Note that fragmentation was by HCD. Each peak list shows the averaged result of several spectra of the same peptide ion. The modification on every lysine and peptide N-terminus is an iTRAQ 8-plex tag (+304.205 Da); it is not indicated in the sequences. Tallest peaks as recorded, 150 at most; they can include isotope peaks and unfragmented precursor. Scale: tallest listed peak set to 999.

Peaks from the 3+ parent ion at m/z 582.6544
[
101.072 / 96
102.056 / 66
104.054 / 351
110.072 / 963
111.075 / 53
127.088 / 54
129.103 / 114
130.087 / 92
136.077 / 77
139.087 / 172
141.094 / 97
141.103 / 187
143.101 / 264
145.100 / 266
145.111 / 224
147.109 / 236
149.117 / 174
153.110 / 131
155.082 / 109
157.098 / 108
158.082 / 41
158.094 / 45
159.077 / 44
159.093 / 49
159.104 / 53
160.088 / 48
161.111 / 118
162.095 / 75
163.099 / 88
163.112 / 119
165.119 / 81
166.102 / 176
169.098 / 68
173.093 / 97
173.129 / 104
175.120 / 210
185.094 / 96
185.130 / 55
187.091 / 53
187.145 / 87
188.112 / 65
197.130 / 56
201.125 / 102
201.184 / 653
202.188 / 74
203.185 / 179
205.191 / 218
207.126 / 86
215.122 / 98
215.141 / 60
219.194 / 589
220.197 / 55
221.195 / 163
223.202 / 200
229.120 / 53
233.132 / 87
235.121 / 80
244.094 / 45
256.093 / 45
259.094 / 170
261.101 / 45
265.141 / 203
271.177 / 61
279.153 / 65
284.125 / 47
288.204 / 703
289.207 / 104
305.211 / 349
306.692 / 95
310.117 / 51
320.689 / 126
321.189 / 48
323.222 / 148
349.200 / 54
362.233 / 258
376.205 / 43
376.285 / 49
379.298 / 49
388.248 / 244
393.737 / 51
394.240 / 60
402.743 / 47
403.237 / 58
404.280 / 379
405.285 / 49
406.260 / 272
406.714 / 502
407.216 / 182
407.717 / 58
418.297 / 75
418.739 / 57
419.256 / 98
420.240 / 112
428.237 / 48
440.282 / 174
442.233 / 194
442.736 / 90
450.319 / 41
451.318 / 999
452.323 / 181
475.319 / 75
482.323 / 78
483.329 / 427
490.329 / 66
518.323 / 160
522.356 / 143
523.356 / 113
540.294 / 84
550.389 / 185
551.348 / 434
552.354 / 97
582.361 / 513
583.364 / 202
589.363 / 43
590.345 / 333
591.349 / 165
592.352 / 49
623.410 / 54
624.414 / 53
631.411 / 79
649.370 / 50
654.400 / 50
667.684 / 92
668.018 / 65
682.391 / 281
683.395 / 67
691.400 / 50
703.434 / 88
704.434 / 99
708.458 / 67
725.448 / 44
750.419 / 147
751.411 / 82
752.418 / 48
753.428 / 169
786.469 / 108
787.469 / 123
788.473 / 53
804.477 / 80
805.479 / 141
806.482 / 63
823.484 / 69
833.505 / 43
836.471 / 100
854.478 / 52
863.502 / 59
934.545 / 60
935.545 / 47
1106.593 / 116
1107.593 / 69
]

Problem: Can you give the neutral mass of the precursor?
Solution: 1744.941 Da. Working: subtract the proton mass 1.00728 from the m/z, then multiply by 3.

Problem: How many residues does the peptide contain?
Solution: 13 residues.

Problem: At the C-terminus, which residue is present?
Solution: Arginine (R).

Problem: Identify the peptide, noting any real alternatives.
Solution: TPHGDAITVFDLR
Match confidence: 0.99

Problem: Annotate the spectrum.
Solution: 110.072 Imm-H | 111.075 Imm-H isotope | 158.094 y1-NH3 | 175.120 y1 | 244.094 internal GDA | 271.177 y2-NH3 | 288.204 y2 | 289.207 y2 isotope | 305.211 cleaved tag | 310.117 internal HGD | 320.689 b3^2+ | 321.189 b3^2+ isotope | 349.200 b4^2+ | 403.237 y3 | 406.260 b1 | 406.714 b5^2+ | 407.216 b5^2+ isotope | 407.717 b5^2+ 2nd isotope | 442.233 b6^2+ | 442.736 b6^2+ isotope | 475.319 a2 | 540.294 b8-H2O^2+ | 649.370 y5 | 750.419 y6 | 751.411 y6 isotope | 752.418 y6 2nd isotope | 863.502 y7 | 934.545 y8 | 935.545 y8 isotope | 1106.593 y10 | 1107.593 y10 isotope

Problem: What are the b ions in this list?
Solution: b1, b3, b4, b5 and b6.

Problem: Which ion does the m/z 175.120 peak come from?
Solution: You are looking at y1 at m/z 175.120, which corresponds to the last residue (R), charge 1+.

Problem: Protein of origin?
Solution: S-ribosylhomocysteine lyase (luxS, P45578), residues 27 to 39.